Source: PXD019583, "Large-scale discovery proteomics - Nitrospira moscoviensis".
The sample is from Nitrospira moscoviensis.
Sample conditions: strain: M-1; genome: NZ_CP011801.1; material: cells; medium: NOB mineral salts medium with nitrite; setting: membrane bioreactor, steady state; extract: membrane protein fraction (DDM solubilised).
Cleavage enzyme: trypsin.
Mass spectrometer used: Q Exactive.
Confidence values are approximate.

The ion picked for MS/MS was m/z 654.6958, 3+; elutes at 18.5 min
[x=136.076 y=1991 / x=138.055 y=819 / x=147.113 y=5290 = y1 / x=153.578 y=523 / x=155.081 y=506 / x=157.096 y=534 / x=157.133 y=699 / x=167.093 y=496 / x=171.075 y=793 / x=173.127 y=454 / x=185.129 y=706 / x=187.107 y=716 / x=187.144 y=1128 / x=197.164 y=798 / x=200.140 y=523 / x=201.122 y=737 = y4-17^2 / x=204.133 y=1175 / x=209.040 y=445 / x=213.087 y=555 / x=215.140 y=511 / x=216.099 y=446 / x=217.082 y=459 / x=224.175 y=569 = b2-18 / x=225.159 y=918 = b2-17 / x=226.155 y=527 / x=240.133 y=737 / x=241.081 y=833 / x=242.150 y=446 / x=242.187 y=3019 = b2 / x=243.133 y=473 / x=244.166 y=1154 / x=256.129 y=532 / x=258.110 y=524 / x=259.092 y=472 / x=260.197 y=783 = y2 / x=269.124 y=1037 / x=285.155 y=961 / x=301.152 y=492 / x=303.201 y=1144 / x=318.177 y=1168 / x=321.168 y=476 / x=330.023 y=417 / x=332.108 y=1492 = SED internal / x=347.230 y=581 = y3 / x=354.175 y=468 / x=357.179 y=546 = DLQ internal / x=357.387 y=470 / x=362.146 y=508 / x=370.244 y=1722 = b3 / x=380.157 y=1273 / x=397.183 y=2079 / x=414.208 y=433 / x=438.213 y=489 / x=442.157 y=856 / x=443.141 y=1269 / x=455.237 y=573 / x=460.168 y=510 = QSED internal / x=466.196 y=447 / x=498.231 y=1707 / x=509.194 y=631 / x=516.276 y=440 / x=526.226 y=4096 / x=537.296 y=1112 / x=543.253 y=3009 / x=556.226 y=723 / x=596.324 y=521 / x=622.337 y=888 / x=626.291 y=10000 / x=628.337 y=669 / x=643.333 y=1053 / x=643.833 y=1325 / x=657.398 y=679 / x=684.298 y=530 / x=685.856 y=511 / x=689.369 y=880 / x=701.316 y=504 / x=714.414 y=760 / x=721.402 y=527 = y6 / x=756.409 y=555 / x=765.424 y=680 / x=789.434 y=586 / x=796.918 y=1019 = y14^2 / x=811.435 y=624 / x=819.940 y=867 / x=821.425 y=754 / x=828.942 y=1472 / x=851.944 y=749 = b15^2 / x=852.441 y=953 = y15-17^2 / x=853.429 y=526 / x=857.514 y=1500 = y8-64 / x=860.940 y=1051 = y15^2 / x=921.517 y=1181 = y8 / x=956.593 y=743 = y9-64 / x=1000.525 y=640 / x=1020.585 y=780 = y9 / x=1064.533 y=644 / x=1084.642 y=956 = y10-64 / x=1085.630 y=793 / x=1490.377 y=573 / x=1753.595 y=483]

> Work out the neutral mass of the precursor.
That works out to 1961.066 Da: (m/z − 1.00728) × 3.

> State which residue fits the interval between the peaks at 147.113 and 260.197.
Observed 113.084, residue mass 113.084, matched to leucine or isoleucine (L/I).

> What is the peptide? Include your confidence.
LKQSEDLQVSLRM(+15.99)ASIK
Match confidence: 0.99